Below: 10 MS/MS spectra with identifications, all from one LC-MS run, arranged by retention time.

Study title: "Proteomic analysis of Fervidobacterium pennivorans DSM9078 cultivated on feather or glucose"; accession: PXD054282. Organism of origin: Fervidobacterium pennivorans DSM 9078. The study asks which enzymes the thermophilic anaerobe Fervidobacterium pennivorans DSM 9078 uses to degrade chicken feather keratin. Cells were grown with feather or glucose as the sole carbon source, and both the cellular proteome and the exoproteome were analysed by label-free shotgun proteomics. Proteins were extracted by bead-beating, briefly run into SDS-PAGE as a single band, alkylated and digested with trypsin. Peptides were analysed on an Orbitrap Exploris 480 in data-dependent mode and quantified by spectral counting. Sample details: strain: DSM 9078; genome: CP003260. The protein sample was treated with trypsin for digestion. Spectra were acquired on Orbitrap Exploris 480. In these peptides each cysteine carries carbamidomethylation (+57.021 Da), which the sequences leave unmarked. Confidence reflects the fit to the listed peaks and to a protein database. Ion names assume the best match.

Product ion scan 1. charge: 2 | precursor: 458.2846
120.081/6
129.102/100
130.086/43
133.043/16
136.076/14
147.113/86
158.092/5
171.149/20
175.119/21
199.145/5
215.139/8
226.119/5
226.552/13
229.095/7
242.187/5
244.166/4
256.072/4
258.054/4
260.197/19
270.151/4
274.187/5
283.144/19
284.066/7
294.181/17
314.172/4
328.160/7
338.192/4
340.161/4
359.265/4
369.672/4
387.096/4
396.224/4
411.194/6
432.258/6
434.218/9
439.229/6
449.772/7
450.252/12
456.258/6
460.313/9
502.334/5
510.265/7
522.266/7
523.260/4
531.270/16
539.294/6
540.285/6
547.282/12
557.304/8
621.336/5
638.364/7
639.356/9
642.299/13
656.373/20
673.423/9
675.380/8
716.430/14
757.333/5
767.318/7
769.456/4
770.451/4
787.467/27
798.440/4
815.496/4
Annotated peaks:
y1-H2O	129.102
y1-NH3	130.086
y1	147.113
b2-NH3	226.119
y2-H2O	242.187
y2	260.197
b5-H2O 2+	270.151
int. NNV	328.160
b3-NH3	340.161
y3	359.265
b4-NH3	439.229
prec-NH3 2+	449.772
b4	456.258
y4	460.313
b5-H2O	539.294
b5	557.304
b6-H2O	638.364
b6	656.373
y6	673.423
b7	769.456
y7	787.467
Candidate: KNNVTVIK, 99%
Organism: Fervidobacterium pennivorans

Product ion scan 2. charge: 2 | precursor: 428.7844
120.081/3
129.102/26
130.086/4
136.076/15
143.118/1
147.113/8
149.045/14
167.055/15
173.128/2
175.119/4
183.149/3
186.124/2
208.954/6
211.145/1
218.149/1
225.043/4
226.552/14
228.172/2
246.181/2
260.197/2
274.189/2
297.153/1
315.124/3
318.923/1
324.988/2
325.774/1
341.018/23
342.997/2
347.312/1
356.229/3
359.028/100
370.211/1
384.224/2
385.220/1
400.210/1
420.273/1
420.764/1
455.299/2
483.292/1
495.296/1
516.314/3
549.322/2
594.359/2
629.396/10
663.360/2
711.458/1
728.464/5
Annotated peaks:
y1-H2O	129.102
y1-NH3	130.086
y1	147.113
b2-NH3	211.145
b2	228.172
y2	246.181
prec-NH3 2+	420.273
b5-NH3	495.296
y5	516.314
b6-NH3	594.359
y6	629.396
y7	728.464
Candidate: KVLGNVVK, 90%
Organism: Fervidobacterium pennivorans

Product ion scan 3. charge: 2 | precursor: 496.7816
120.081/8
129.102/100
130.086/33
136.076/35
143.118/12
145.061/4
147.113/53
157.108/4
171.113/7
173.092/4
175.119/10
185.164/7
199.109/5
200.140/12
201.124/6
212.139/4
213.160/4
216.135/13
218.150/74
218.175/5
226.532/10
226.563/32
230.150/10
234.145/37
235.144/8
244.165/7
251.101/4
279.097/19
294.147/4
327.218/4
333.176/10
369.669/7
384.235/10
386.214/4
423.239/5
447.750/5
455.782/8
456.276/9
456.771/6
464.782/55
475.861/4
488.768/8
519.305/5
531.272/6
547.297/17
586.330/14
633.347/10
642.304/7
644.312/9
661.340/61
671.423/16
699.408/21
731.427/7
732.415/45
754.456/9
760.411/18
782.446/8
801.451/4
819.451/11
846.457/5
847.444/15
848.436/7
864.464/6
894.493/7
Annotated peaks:
y1-H2O	129.102
y1-NH3	130.086
y1	147.113
y2-CH4SO	230.150
y2	294.147
b3	386.214
prec-CH4SO 2+	464.782
b5	586.330
a6	671.423
b6	699.408
b7-CH4SO	782.446
Candidate: RQTLSLM[Oxidation]K, 90%
Organism: Fervidobacterium pennivorans

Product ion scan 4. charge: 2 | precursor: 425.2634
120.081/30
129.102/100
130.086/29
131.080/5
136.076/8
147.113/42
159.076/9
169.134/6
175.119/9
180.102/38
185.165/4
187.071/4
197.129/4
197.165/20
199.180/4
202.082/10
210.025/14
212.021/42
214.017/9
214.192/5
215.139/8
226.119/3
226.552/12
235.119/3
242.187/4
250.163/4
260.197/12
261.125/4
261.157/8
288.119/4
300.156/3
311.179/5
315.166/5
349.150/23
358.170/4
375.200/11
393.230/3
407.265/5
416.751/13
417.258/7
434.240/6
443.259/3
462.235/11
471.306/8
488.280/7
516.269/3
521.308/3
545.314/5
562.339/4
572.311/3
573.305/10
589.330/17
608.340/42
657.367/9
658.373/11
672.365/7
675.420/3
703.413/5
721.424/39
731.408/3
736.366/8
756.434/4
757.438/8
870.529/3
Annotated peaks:
imm F	120.081
y1-H2O	129.102
y1-NH3	130.086
y1	147.113
a2	214.192
b2	242.187
y2	260.197
y4 2+	261.157
int. ISN	315.166
int. SNF	349.150
int. NFL	375.200
y3	407.265
prec-NH3 2+	416.751
b4	443.259
int. ISNF	462.235
y4	521.308
b5-NH3	573.305
y5	608.340
a6	675.420
b6	703.413
y6	721.424
Candidate: KISNFLK, 99%
Organism: Fervidobacterium pennivorans
Likely also present: TGEIIVGEPAKR, 3+, precursor 423.91. Ions: b2 159.076, y1 175.119, b3 288.119, y4 471.306, y6 657.367, y7 756.434

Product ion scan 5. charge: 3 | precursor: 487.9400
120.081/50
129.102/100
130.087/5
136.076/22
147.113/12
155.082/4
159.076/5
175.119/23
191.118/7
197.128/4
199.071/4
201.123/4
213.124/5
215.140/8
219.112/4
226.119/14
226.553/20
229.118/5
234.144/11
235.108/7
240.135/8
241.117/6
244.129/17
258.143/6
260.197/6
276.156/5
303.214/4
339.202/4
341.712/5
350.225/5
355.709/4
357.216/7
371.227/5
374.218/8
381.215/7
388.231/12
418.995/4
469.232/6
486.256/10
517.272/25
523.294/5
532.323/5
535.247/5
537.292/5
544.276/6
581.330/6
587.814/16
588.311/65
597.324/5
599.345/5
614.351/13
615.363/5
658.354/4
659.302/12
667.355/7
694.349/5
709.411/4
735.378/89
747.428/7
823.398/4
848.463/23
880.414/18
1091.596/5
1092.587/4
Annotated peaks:
imm F	120.081
y1-H2O	129.102
y1-NH3	130.087
y1	147.113
y2	303.214
b3	371.227
y9-H2O 2+	537.292
b11 2+	658.354
y11 2+	667.355
y9	1091.596
Candidate: KLENEAFEVVRK, 85%; alternatively KELNEAFEVVRK, 5%
The order of two neighbouring residues is in doubt.
Organism: Fervidobacterium pennivorans

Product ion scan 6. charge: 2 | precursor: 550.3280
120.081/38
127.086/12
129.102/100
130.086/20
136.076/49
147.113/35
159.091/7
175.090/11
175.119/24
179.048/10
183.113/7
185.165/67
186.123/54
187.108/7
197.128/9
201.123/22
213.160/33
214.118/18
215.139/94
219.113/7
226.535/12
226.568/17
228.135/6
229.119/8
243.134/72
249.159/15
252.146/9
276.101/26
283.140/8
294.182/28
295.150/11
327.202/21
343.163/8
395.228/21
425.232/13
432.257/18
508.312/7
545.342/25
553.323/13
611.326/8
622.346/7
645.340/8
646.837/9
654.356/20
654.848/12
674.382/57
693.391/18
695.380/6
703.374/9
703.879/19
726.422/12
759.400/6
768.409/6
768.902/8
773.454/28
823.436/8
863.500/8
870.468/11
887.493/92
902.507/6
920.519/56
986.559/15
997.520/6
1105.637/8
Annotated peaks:
y1	175.119
a2	185.165
b2	213.160
b3	327.202
int. NVE	343.163
y4	432.257
y5	545.342
y6	674.382
y7	773.454
y8-NH3	870.468
y8	887.493
y9	986.559
Candidate: IVNVEIGSLR, 99%
Organism: Fervidobacterium pennivorans

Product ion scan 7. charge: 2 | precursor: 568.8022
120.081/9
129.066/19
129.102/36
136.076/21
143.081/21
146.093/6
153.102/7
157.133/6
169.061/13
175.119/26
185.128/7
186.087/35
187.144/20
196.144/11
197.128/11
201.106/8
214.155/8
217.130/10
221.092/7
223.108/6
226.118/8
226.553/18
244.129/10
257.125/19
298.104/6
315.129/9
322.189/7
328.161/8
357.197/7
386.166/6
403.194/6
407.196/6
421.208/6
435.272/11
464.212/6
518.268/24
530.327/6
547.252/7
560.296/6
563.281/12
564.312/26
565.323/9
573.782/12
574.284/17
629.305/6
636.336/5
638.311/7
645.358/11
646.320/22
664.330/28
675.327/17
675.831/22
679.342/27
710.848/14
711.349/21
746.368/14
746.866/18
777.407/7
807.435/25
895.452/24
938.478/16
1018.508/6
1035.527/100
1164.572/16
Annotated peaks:
imm Y	136.076
y1	175.119
a2	214.155
y4	530.327
prec-NH3 2+	560.296
y5	645.358
y7	895.452
Candidate: QISYDEILR, 90%
Organism: Fervidobacterium pennivorans

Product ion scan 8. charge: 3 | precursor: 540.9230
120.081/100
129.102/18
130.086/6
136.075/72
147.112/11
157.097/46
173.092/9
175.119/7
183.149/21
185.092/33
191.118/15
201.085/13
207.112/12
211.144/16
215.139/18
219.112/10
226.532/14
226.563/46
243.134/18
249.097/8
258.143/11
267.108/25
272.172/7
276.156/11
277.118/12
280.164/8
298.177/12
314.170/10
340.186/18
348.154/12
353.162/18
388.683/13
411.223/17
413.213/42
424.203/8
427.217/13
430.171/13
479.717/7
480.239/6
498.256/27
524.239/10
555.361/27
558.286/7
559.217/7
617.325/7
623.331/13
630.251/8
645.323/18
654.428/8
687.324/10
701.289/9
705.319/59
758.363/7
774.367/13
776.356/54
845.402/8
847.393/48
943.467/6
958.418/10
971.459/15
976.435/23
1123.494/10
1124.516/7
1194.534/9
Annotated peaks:
imm F	120.081
y1-H2O	129.102
y1-NH3	130.086
imm Y	136.075
y1	147.112
a2	157.097
int. EA-CO	173.092
int. PL-CO	183.149
b2	185.092
int. AF-CO	191.118
int. EA	201.085
y3 2+	207.112
int. PL	211.144
int. LE-CO	215.139
int. AF	219.112
int. LE	243.134
int. EH-H2O	249.097
y2-H2O	258.143
int. EH	267.108
y2	276.156
int. FE	277.118
b3-H2O	280.164
b3	298.177
int. LEA	314.170
int. PLE	340.186
int. EAF	348.154
y5 2+	353.162
y6 2+	388.683
int. PLEA	411.223
y3	413.213
y7 2+	424.203
b4	427.217
int. YEH	430.171
y8-H2O 2+	479.717
b5-H2O	480.239
b5	498.256
y4-H2O	524.239
int. YEHE	559.217
a6	617.325
b6	645.323
y5	705.319
y13-H2O 2+	758.363
b7	774.367
y6	776.356
b8	845.402
y7	847.393
y8-H2O	958.418
y8	976.435
y9	1123.494
y10	1194.534
Candidate: SPLEAFEAAYEHEK, 98%
Organism: Fervidobacterium pennivorans

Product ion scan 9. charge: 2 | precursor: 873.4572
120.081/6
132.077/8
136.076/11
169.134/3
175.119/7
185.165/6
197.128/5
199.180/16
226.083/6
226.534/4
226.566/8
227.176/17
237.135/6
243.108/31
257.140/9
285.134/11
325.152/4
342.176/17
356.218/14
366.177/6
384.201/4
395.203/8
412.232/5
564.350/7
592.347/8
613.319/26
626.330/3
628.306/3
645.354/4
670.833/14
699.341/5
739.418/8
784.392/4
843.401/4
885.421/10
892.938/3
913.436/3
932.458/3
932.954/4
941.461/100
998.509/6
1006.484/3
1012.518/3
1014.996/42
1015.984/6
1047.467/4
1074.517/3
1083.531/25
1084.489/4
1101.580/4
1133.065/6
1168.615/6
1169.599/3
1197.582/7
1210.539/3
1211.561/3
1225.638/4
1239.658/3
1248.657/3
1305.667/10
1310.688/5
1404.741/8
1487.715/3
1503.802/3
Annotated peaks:
imm F	120.081
b2-NH3	226.083
b2	243.108
b3-NH3	325.152
b3	342.176
b6-NH3	628.306
y6	645.354
b10-H2O	1083.531
y10	1101.580
y11	1248.657
y12	1305.667
y13	1404.741
y14	1503.802
Candidate: NQVVGFDIDIANELAK, 90%
Organism: Fervidobacterium pennivorans

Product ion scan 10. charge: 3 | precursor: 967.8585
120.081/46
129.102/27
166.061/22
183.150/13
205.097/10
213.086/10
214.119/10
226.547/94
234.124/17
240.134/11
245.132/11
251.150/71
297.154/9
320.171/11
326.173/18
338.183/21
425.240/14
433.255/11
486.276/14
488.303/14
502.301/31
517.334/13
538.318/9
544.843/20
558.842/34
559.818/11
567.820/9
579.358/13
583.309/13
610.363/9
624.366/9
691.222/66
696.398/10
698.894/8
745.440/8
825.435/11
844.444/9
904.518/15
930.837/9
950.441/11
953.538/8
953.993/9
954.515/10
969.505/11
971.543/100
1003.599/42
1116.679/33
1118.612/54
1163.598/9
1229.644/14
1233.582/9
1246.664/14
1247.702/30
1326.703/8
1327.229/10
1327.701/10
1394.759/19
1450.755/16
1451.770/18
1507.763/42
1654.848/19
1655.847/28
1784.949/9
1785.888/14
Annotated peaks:
imm F	120.081
y1-H2O	129.102
int. FG	205.097
int. PD	213.086
int. IM	245.132
b2	251.150
b3-H2O	320.171
int. PDL	326.173
b3	338.183
int. PDLV	425.240
b4-H2O	433.255
y8 2+	486.276
b9 2+	502.301
y4	517.334
b10 2+	558.842
y9 2+	559.818
b5	579.358
int. PEVEK	583.309
b11 2+	624.366
y6	745.440
b8	904.518
y8-H2O	953.538
y8-NH3	954.515
y8	971.543
b9	1003.599
b10	1116.679
y9	1118.612
y10-NH3	1229.644
y10	1246.664
b11	1247.702
y12	1450.755
y12 isotope	1451.770
y13	1507.763
y14	1654.848
y14 isotope	1655.847
y15	1785.888
Candidate: IHSLKPDLVIMFGGFQFPEVEKLEK, 99%
Organism: Fervidobacterium pennivorans